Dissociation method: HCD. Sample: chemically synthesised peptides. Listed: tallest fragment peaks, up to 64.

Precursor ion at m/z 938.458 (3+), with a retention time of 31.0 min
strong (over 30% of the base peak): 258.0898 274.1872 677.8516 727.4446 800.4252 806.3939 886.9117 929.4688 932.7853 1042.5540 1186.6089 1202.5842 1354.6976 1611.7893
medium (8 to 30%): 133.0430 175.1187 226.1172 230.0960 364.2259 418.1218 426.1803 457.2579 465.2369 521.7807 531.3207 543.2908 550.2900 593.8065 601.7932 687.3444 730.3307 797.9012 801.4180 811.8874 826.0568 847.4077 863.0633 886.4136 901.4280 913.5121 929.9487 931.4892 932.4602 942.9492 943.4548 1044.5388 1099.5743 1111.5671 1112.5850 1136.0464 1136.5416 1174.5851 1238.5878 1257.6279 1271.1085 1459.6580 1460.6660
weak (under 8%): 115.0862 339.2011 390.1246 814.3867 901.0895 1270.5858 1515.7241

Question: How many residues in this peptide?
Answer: It contains 26 residues.

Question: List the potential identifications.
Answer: RLTGDSGIELC(cam)PC(cam)PASGEGEPVKEVR
Match probability: 0.99
Other candidates: nothing close

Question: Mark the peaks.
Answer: y1 175.12, y2 274.19, y4 531.32, y6 727.44, y6++ 364.23, y8 913.51, y8++ 457.26, y10 1099.57, y10++ 550.29, y11 1186.61, y11++ 593.81, y13 1354.70, y13++ 677.85, y15 1611.79, y15++ 806.39, y17++ 942.95, y21++ 1136.05, b5 543.29, b7 687.34, b8 800.43, b9 929.47, b9++ 465.24, b10 1042.55, b10++ 521.78, b11 1202.58, b11++ 601.79, b13 1459.66, b13++ 730.33, b15++ 814.39, b17++ 886.41, b24++ 1270.59, a11 1174.59, precursor-H2O+++ 932.46, precursor-NH3+++ 932.79, internal C(cam)P-CO 230.10, internal C(cam)P 258.09, internal C(cam)PC(cam) 418.12, internal PC(cam)PA 426.18, imm. C(cam) 133.04, b17++ M+1 886.91, y17++ M+1 943.45, y21++ M+1 1136.54, b13 M+1 1460.67

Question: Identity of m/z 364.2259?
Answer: The m/z 364.2259 peak is y6++, meaning the last 6 residues (PVKEVR), charge 2+.

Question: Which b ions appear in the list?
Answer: b5, b7, b8, b9, b10, b11, b13, b15, b17 and b24.

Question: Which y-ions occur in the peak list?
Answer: y1, y2, y4, y6, y8, y10, y11, y13, y15, y17 and y21.